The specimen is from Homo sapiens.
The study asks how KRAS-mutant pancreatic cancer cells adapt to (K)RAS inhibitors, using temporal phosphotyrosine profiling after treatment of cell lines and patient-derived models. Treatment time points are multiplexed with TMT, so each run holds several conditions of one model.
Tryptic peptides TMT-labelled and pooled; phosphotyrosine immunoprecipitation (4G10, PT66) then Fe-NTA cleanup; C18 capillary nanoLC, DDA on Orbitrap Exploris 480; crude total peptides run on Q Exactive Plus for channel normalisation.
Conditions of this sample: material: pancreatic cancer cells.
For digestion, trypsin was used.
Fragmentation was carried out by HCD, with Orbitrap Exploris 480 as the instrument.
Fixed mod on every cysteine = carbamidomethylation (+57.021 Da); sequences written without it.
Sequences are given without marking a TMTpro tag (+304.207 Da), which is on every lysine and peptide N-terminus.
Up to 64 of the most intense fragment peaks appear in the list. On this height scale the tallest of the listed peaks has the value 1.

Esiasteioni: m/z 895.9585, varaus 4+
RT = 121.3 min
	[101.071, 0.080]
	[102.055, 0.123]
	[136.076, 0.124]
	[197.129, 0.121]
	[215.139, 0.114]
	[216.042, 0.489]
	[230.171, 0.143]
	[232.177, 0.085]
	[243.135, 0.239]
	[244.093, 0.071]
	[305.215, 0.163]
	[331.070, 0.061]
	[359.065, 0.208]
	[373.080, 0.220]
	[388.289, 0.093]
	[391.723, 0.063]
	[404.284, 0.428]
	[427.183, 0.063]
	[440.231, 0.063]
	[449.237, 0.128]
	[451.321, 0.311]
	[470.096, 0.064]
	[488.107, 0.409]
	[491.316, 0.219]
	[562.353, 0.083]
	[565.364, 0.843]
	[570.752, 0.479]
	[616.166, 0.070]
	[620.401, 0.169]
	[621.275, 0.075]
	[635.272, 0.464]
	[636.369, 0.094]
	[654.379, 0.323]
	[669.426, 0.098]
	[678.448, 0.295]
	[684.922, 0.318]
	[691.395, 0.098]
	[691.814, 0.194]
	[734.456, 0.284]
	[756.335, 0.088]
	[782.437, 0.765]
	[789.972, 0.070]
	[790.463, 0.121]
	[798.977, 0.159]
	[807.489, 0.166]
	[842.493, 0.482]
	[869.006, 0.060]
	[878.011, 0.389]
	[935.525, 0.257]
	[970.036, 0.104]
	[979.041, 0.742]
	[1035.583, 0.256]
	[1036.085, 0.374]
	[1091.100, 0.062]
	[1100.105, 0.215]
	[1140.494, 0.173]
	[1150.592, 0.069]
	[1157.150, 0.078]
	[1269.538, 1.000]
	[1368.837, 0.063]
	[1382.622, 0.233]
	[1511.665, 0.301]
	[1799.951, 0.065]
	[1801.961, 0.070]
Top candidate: VSYQDY(ph)EIEISDASEVEKEINK
Confidence in the match: 99%
Share of listed intensity explained: 83%; Cleavages seen: 20 of 21; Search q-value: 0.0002; Organism: Homo sapiens; Neutral mass: 3579.805 Da
Fragment ions: b7 at 1269.538, y2 at 565.364, b4 at 782.437, y12 2+ at 979.041, imm Y(ph) at 216.042, y9 2+ at 842.493, b1 at 404.284, internal DY(ph)E at 488.107, y10 2+ at 878.011, y13 2+ iso1 at 1036.085, b3 at 654.379, y6 2+ at 684.922, y1 at 451.321, b9 at 1511.665, y3 at 678.448, y7 2+ at 734.456, y11 2+ at 935.525, y13 2+ at 1035.583, internal EI at 243.135, b8 at 1382.622, internal Y(ph)E at 373.080, b2 at 491.316, y14 2+ at 1100.105, internal DY(ph) at 359.065, b6 at 1140.494, y5 2+ at 620.401, y4 at 807.489, intact tag at 305.215, y8 2+ at 798.977, imm Y at 136.076, imm E at 102.055, y4-NH3 at 790.463, internal EI-CO at 215.139, y12-H2O 2+ at 970.036, internal EKE at 691.395, b3-H2O at 636.369, internal EK at 562.353, imm Q at 101.071, internal QD at 244.093, y8-H2O 2+ at 789.972, internal QDY(ph)E at 616.166, internal DY(ph)E-H2O at 470.096, y6 at 1368.837, y14-H2O 2+ at 1091.100, internal DY(ph)-CO at 331.070, y10-H2O 2+ at 869.006